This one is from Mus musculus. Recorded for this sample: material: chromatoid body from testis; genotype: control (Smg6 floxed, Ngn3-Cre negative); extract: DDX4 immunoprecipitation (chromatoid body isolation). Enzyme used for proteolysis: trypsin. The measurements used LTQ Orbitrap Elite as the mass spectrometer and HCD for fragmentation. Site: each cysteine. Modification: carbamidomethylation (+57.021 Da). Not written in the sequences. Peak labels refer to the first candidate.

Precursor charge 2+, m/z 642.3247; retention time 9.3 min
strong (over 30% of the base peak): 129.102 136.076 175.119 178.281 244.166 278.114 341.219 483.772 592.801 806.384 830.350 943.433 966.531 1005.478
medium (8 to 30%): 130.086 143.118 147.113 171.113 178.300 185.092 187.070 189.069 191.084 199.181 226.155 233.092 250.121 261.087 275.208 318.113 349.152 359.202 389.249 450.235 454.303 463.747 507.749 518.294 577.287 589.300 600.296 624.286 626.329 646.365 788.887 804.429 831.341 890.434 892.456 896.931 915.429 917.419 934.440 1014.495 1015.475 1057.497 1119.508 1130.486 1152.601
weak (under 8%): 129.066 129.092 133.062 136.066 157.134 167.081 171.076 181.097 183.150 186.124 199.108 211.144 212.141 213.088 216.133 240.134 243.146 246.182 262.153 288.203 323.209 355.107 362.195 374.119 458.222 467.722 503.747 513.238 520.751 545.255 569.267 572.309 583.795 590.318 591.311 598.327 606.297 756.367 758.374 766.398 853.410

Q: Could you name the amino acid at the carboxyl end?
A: The residue is lysine (K).

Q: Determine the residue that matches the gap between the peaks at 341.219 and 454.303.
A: Taking the difference yields 113.084, in agreement with leucine or isoleucine (L/I), residue mass 113.084.

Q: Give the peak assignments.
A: 147.113 [y1+] | 244.166 [y2+] | 341.219 [y3+] | 454.303 [y4+] | 966.531 [y9+] | 483.772 [y9++] | 1152.601 [y11+] | 189.069 [b2+] | 318.113 [b3+] | 830.350 [b8+] | 943.433 [b9+] | 520.751 [b10++] | 569.267 [b11++] | 129.102 [y1-H2O+] | 130.086 [y1-NH3+] | 226.155 [y2-H2O+] | 323.209 [y3-H2O+] | 513.238 [internal PSGRD] | 626.329 [internal PSGRDL]

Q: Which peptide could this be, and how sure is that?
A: {"MGEPSGRDLPPK": "99%"}

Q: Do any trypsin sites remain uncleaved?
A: missed=1; after R7.

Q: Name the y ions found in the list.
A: y1, y2, y3, y4, y9 and y11.

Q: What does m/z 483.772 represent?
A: Identity of m/z 483.772: y9++ - the last 9 residues (PSGRDLPPK), charge 2+.